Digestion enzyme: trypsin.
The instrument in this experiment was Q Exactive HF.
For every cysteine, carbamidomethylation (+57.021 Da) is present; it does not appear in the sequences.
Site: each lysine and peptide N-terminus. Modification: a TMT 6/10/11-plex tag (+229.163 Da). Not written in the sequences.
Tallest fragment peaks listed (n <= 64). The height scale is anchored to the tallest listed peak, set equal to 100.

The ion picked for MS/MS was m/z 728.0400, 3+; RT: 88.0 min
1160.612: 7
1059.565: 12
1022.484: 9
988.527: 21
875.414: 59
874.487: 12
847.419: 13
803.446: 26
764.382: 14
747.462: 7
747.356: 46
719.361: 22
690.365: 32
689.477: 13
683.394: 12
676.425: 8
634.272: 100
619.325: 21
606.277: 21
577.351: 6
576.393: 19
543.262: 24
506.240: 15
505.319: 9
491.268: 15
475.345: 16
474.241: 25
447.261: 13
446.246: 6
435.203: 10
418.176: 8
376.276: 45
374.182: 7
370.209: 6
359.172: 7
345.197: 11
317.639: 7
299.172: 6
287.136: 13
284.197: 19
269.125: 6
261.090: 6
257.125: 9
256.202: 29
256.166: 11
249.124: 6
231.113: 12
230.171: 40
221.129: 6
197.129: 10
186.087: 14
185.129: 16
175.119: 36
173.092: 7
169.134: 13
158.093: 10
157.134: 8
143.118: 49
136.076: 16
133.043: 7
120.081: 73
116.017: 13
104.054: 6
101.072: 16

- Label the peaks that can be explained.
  [(175.119, "y(1)"), (435.203, "y(3)"), (506.240, "y(4)"), (619.325, "y(5)"), (690.365, "y(6)"), (803.446, "y(7)"), (874.487, "y(8)"), (988.527, "y(9)"), (1059.565, "y(10)"), (1160.612, "y(11)"), (345.197, "b(1)"), (474.241, "b(2)"), (634.272, "b(3)"), (747.356, "b(4)"), (875.414, "b(5)"), (1022.484, "b(6)"), (158.093, "y(1)-NH3"), (287.136, "y(2)-NH3"), (418.176, "y(3)-NH3"), (446.246, "a(2)"), (606.277, "a(3)"), (719.361, "a(4)"), (847.419, "a(5)"), (157.134, "internal AL-CO"), (173.092, "internal TA"), (185.129, "internal AL"), (186.087, "internal AN"), (221.129, "internal FT-CO"), (231.113, "internal FT-H2O"), (249.124, "internal FT"), (256.166, "internal ALA"), (257.125, "internal ANA"), (261.090, "internal ME"), (299.172, "internal NAL"), (370.209, "internal ANAL"), (101.072, "imm(Q)"), (104.054, "imm(M)"), (120.081, "imm(F)"), (133.043, "imm(C(cam))"), (230.171, "intact tag")]

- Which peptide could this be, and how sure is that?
  DECLQFTANALALAMER (fairly confident)

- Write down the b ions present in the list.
  b1, b2, b3, b4, b5 and b6.

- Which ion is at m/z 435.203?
  m/z 435.203, ion y(3), the last 3 residues (MER), charge 1+.